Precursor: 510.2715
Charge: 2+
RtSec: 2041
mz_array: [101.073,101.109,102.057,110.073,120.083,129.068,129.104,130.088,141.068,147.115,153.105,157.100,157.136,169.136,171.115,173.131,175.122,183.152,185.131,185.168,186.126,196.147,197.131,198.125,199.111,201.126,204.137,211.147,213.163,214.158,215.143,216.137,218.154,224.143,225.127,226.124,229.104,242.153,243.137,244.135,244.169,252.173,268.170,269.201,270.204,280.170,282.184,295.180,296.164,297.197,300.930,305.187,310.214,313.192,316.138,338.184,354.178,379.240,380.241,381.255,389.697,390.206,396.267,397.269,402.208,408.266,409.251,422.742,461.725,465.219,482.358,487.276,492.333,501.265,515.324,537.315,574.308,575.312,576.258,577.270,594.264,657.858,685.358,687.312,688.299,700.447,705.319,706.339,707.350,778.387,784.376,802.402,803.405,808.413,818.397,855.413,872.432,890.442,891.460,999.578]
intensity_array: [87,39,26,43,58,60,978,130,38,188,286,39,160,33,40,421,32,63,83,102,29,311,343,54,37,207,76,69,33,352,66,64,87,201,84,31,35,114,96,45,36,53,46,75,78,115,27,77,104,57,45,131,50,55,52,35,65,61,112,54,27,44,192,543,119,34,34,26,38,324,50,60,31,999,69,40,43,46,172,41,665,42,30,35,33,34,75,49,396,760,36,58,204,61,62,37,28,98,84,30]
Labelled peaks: [(101.073, "a1"), (101.109, "imm(K)"), (102.057, "imm(E)"), (129.104, "y1-H2O"), (130.088, "y1-NH3"), (147.115, "y1"), (157.136, "internal-LA-CO"), (185.131, "internal-LA"), (201.126, "y2-NH3"), (214.158, "a2"), (215.143, "internal-LE-CO"), (218.154, "y2"), (224.143, "b2-H2O"), (225.127, "b2-NH3"), (242.153, "b2"), (243.137, "internal-LE"), (295.180, "b3-H2O"), (296.164, "b3-NH3"), (305.187, "y3"), (313.192, "b3"), (354.178, "y6^2"), (389.697, "y7^2"), (408.266, "b4-H2O"), (409.251, "b4-NH3"), (465.219, "y4"), (501.265, "precursor-H2O^2"), (537.315, "b5-H2O"), (576.258, "y5-H2O"), (594.264, "y5"), (707.350, "y6"), (778.387, "y7"), (784.376, "b7-H2O"), (855.413, "b8-H2O")]
Assignment: QLALEC[Carbamidomethyl]SAK
Confidence: high, 99%
Modifications: carbamidomethylation on C6 | Precursor error: +16.4 ppm | Bonds covered: 7 of 8 | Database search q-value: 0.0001 | Neutral mass: 1018.528 Da | Stretches of unproven order: Q1-L2

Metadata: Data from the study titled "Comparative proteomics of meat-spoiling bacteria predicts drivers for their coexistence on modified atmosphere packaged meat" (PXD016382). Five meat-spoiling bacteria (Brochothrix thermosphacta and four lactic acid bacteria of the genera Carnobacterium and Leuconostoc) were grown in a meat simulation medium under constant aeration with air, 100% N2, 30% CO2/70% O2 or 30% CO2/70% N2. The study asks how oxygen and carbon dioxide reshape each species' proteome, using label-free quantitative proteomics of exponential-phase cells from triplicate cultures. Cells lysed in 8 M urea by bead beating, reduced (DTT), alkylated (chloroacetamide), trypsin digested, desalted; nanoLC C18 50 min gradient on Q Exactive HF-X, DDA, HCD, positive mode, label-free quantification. Recorded for this sample: material: bacterial cells; medium: meat simulation medium; time: exponential growth phase. The proteins underwent trypsin digestion. Acquisition details: instrument Q Exactive HF-X, fragmentation HCD.